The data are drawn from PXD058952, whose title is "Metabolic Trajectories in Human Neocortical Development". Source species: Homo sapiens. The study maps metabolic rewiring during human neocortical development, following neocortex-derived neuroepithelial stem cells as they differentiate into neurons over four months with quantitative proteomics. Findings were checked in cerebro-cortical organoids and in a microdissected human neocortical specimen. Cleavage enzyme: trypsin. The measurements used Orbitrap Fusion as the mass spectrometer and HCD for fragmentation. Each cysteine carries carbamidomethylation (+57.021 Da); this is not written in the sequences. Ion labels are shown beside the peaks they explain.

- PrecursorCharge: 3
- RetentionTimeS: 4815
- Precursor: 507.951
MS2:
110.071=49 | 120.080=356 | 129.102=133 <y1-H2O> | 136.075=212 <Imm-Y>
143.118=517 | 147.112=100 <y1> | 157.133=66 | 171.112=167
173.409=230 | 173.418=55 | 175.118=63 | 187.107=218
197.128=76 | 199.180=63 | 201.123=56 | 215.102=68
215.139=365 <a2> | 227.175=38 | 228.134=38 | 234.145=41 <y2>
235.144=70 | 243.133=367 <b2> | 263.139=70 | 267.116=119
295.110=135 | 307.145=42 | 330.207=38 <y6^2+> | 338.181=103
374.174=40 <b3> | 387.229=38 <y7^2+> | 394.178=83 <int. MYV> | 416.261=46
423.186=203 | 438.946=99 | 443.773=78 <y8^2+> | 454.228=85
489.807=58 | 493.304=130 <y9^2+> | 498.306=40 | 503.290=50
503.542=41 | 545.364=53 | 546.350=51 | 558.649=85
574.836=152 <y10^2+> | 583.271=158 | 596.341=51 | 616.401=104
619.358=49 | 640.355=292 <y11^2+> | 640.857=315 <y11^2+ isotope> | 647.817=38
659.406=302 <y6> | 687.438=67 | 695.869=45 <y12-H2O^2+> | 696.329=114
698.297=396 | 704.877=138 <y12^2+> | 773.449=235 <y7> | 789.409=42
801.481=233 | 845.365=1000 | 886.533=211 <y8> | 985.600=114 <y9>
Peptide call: LEMYVLNPVK(me)SSK
Confidence: probable, 85%
Theoretical neutral mass: 1520.8273 Da
Bond coverage: 9 of 12
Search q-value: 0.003
From protein: Microtubule-associated protein 1B (MAP1B, P46821)
Species: Homo sapiens
Measured neutral mass: 1520.831 Da
Residues the ladder does not order: P8-S11